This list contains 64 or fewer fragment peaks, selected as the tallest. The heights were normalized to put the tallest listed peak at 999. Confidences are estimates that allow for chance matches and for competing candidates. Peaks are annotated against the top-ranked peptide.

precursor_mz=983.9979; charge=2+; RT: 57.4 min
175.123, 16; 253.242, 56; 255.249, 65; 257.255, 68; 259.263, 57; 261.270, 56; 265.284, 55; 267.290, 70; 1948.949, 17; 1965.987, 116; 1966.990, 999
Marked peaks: 1966.990: p
Putative peptide: [TMTpro]-AFQAQGGESQQEVQR (prob. 60%)

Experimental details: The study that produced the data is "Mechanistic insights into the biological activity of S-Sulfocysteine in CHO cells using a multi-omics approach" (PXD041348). Derived from Cricetulus griseus. Sample details: run type: fraction series; strain: CHO-K1 GS; material: cells; extract: tryptic peptides, high pH reversed-phase fraction; fraction: fraction 2. The digestion used trypsin. Spectra from timsTOF Pro.